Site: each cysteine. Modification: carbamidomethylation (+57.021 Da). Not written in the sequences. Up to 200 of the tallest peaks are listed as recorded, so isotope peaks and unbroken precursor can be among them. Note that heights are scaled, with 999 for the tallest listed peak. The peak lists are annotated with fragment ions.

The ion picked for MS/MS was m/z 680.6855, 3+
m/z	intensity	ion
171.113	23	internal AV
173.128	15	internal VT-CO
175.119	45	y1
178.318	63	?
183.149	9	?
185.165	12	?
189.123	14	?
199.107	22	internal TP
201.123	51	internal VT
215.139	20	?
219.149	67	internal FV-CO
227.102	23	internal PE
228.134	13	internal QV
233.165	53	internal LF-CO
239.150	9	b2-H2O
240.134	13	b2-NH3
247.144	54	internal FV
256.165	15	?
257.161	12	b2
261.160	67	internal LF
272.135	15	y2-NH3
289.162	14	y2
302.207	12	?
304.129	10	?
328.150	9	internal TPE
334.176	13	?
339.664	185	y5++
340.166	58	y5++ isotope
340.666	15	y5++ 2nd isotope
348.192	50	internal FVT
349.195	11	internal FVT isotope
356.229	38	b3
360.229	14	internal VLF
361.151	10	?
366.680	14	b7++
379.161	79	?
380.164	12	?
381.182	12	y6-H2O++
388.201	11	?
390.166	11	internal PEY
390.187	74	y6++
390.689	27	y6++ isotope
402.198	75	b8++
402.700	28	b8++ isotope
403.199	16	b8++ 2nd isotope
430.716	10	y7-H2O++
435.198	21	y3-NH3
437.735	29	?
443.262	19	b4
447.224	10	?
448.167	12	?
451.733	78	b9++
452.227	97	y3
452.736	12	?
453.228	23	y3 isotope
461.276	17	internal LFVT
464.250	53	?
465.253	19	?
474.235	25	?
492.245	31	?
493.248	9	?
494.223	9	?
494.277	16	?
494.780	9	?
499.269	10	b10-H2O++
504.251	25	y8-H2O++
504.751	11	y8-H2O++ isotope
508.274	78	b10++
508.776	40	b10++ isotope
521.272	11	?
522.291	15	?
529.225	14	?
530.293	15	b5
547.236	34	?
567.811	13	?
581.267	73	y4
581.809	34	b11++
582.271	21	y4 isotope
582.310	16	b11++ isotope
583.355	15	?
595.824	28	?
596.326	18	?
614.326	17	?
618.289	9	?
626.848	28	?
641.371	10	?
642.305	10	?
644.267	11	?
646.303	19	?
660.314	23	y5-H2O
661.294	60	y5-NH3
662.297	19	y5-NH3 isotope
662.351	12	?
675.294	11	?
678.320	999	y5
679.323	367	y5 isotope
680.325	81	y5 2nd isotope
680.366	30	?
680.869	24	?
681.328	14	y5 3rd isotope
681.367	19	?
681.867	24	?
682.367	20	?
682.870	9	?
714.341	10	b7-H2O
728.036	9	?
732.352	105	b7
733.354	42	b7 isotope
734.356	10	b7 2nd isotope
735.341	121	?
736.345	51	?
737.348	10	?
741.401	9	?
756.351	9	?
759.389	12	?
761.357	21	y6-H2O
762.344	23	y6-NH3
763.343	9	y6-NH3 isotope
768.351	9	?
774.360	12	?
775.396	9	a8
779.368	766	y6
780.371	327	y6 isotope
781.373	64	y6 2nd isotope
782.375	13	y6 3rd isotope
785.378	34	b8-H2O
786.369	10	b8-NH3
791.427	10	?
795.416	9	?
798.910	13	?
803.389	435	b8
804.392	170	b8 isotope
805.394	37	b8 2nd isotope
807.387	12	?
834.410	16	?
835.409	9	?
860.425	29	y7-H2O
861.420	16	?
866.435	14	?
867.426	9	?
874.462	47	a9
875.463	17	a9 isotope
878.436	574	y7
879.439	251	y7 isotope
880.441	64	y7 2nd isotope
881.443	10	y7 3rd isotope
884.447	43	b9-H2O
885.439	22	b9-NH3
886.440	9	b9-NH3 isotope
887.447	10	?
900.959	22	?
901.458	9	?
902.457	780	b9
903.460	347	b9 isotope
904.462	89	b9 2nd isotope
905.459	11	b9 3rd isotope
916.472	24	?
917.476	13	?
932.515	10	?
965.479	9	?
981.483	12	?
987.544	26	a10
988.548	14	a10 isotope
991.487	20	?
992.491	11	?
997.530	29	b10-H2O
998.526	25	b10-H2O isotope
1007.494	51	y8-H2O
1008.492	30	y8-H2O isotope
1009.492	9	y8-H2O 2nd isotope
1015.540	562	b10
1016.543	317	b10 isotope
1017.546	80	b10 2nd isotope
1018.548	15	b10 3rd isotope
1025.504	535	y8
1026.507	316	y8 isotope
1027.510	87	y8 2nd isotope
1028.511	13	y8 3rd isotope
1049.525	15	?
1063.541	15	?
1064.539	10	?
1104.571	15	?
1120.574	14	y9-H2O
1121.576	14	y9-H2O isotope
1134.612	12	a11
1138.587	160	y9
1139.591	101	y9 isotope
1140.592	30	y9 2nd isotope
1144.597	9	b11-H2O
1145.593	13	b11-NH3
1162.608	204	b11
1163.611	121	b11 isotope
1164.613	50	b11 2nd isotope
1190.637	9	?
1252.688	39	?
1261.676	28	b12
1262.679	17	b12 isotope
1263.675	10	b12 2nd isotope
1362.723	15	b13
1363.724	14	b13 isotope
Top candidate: KQVSSSDAVLFVTPEYNR
Assignment confidence: 99%
Modified residues: none | Elemental formula: C90H142N24O30 | Mass error: +1.1 ppm | Bond coverage: 15 of 17 | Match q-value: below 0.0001 | Observed mass: 2039.035 Da

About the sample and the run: Sample conditions: organism: Homo sapiens; method: Orbitrap Fusion Lumos, trypsin digest, EThcD. Proteins were subjected to digestion with trypsin. Fragmentation mode: HCD.